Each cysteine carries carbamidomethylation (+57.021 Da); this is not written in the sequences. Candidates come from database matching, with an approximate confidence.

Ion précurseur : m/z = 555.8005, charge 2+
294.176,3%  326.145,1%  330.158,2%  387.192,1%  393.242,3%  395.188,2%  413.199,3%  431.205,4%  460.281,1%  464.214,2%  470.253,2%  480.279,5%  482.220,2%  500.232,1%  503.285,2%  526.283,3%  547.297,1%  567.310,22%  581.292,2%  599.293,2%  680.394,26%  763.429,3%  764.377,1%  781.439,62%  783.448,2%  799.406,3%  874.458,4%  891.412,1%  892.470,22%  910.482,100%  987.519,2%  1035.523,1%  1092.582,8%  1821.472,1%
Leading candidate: SLETLSSVFK
Posterior probability: 0.99
Other contenders: none
Formula: C50H83N11O17
Theoretical neutral mass: 1109.5968 Da
Error: -9.3 ppm
Share of listed intensity explained: 84%
Protein match: ATP synthase subunit 5, mitochondrial (PDIGIT_LOCUS12720, A0A9W4XPI7)
Taxon: Periconia digitata
Fragment assignments: 910.482 y8, 781.439 y7, 680.394 y6, 567.310 y5, 892.470 y8-H2O, 480.279 y4, 763.429 y7-H2O, 526.283 b5-H2O, 294.176 y2, 413.199 b4-H2O, 503.285 y9-H2O 2+

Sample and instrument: The sample material stems from Periconia digitata. Sample details: strain: Y3 (CNCM I-4278); material: mycelium. Protease: trypsin. The experiment used timsTOF Pro as its mass spectrometer.